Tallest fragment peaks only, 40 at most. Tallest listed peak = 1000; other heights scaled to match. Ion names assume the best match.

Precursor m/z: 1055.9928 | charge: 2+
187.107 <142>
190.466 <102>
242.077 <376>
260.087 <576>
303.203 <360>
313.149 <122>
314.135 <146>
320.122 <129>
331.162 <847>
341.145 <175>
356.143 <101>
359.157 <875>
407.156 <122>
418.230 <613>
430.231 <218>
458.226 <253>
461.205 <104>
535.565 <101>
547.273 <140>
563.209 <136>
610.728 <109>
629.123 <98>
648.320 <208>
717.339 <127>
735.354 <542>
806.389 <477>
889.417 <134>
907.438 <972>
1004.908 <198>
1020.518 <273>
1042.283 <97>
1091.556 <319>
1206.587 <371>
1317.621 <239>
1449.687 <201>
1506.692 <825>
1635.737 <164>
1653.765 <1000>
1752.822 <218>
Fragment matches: y3 +GVK 303.203 | y4 +N(deam) 418.230 | y5 +E 547.273 | y6 +T 648.320 | y7 +S 735.354 | y8 +A 806.389 | y9 +T 907.438 | y10 +L 1020.518 | y11 +A 1091.556 | y12 +D 1206.587 | y15 +GDQ 1506.692 | y16 +F 1653.765 | y17 +V 1752.822 | b3 +GSD 260.087 | b4 +V 359.157 | b5 +V 458.226 | y7-H2O 717.339 | y13-NH3 1317.621 | y16-H2O 1635.737 | b3-H2O 242.077 | b4-H2O 341.145 | a4 331.162 | a5 430.231 | internal FGD 320.122
Possible sequences:
- GSDVVFGDQDALTASTEN(deam)GVK 0.99
Elemental formula: C88H139N23O37
Calculated mass: 2109.9702 Da
Error: +0.4 ppm
Intensity explained: 84%
Bonds covered: 14 of 20
From protein: Nucleolar GTP-binding protein 1 (NOG1, Q02892)
Protein's organism: Saccharomyces cerevisiae
Order taken from the database: G1-D3, G7-Q9, G19-K21

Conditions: Taxonomy: Saccharomyces cerevisiae. Sample conditions: material: affinity pull-down eluate. The proteins underwent trypsin digestion. Acquired on Orbitrap Fusion Lumos. Fragment m/z values are singly charged equivalents where a charge could be assigned, and as recorded otherwise.